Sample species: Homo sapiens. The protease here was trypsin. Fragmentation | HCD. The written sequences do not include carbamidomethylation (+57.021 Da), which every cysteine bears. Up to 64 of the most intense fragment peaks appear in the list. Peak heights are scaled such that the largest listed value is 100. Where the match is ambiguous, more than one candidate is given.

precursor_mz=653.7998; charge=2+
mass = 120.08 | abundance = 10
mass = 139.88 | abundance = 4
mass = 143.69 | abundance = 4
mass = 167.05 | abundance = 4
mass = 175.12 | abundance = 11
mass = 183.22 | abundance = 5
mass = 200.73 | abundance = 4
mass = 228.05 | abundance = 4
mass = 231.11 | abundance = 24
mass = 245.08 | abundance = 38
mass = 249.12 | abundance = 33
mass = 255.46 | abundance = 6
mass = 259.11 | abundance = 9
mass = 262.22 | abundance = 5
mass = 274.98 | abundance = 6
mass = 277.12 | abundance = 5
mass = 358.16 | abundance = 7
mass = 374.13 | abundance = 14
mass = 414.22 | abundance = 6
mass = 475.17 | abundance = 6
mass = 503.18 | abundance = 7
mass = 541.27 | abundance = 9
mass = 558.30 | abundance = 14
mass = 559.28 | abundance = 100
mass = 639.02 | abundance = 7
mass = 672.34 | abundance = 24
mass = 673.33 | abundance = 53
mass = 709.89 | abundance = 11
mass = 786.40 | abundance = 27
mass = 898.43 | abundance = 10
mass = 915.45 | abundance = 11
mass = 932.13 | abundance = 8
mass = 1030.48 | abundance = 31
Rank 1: EFDELNPSAQ[+0.9840]R (0.75); or EFDELN[+0.9840]PSAQR (0.25)
The peaks do not settle the modification site.
From protein: Sarcoplasmic/endoplasmic reticulum calcium ATPase 2 (ATP2A2, P16615); Taxon: Homo sapiens; Precursor neutral mass: 1305.585 Da
Fragment annotation under the best match:
175.12,y1+
559.28,y5+
673.33,y6+
786.40,y7+
915.45,y8+
1030.48,y9+
277.12,b2+
541.27,y5-H2O+
898.43,y8-NH3+
259.11,b2-H2O+
374.13,b3-H2O+
503.18,b4-H2O+
249.12,a2+
245.08,internal-DE
358.16,internal-DEL
120.08,imm(F)